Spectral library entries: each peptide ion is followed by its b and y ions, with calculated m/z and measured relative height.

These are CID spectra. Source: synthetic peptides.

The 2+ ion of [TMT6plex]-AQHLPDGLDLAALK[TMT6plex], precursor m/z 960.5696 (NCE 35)
301.207|0.05 = b1
376.276|0.20 = y1
429.266|0.13 = b2
474.759|0.03 = b7(2+)
489.360|0.13 = y2
515.329|0.02 = y8(2+)
560.397|0.16 = y3
566.325|0.62 = b3
588.814|0.10 = b9(2+)
631.434|0.07 = y4
645.356|0.06 = b10(2+)
677.911|0.03 = y11(2+)
679.409|0.82 = b4
680.875|0.21 = b11(2+)
744.518|0.43 = y5
746.440|0.05 = y12(2+)
776.462|0.09 = b5
859.545|0.10 = y6
891.489|0.70 = b6
948.510|0.06 = b7
972.629|0.04 = y7
1029.651|0.69 = y8
1061.594|0.02 = b8
1144.677|0.08 = y9
1176.621|0.25 = b9
1241.730|1.00 = y10
1289.705|0.02 = b10
1354.814|0.14 = y11
1360.742|0.11 = b11
1431.779|0.07 = b12
1491.873|0.08 = y12
1544.863|0.07 = b13
1619.932|0.01 = y13

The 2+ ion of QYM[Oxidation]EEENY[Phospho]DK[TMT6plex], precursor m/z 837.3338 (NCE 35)
292.129|0.03 = b2
376.276|0.56 = y1
439.165|0.04 = b3
489.213|0.02 = y5(2+)
491.303|0.98 = y2
553.734|0.04 = y6(2+)
568.207|0.05 = b4
618.255|0.15 = y7(2+)
691.773|0.59 = y8(2+)
697.250|0.14 = b5
734.332|0.71 = y3
773.305|1.00 = y9(2+)
826.292|0.07 = b6
848.375|0.85 = y4
940.335|0.03 = b7
977.418|0.26 = y5
1106.460|0.26 = y6
1183.365|0.05 = b8
1235.503|0.23 = y7
1298.392|0.09 = b9
1382.538|0.08 = y8

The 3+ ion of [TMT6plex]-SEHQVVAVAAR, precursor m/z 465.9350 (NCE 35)
175.119|0.02 = y1
246.156|0.01 = y2
292.156|0.09 = b3(2+)
317.202|0.06 = b1
356.185|1.00 = b4(2+)
405.719|0.72 = b5(2+)
407.251|0.04 = y8(2+)
416.262|0.12 = y4
446.245|0.14 = b2
455.253|0.14 = b6(2+)
475.780|0.03 = y9(2+)
487.299|0.30 = y5
490.772|0.09 = b7(2+)
540.306|0.05 = b8(2+)
575.825|0.03 = b9(2+)
583.304|0.27 = b3
586.367|0.52 = y6
611.343|0.01 = b10(2+)
685.436|0.29 = y7
711.362|0.01 = b4
813.494|0.04 = y8

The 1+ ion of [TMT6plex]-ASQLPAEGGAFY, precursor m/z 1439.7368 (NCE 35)
516.298|0.39 = b3
629.382|0.84 = b4
726.435|0.06 = b5
797.472|0.21 = b6
811.362|0.40 = y8
924.446|0.11 = y9
926.514|0.83 = b7
983.536|0.18 = b8
1040.557|0.31 = b9
1111.594|0.76 = b10
1139.537|0.04 = y11
1258.663|1.00 = b11

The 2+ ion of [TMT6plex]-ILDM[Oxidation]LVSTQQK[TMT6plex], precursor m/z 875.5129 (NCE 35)
343.254|0.11 = b1
376.276|0.11 = y1
456.338|0.11 = b2
504.334|0.11 = y2
571.365|1.00 = b3
733.441|0.11 = y4
820.473|0.56 = y5
831.485|0.22 = b5
919.541|0.22 = y6
930.553|0.22 = b6
1032.625|0.11 = y7
1179.661|0.44 = y8
1294.687|0.11 = y9
1407.771|0.22 = y10

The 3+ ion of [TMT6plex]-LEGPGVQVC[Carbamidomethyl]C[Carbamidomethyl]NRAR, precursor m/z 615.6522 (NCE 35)
175.119|0.04 = y1
201.632|0.01 = y3(2+)
246.156|0.07 = y2
258.654|0.02 = y4(2+)
338.669|0.04 = y5(2+)
343.254|0.13 = b1
402.257|0.04 = y3
418.684|0.07 = y6(2+)
468.219|0.08 = y7(2+)
472.297|0.42 = b2
516.300|0.04 = y4
529.318|0.25 = b3
532.248|0.09 = y8(2+)
581.782|0.07 = y9(2+)
626.371|0.09 = b4
658.819|0.11 = y11(2+)
676.331|0.08 = y5
683.393|0.71 = b5
687.330|1.00 = y12(2+)
751.851|0.37 = y13(2+)
782.461|0.42 = b6
800.400|0.37 = b12(2+)
835.919|0.55 = b13(2+)
836.361|0.48 = y6
910.520|0.22 = b7
935.430|0.02 = y7
1009.588|0.08 = b8
1169.619|0.01 = b9

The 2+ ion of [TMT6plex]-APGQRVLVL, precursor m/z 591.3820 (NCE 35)
231.170|0.04 = y2
300.216|0.02 = y5(2+)
301.207|0.43 = b1
370.224|0.19 = b5(2+)
392.756|0.02 = y7(2+)
398.260|0.02 = b2
419.758|0.06 = b6(2+)
441.282|0.02 = y8(2+)
455.282|0.04 = b3
476.301|0.42 = b7(2+)
525.835|0.74 = b8(2+)
599.424|0.02 = y5
727.482|0.01 = y6
784.504|0.03 = y7
881.557|1.00 = y8
951.594|0.05 = b7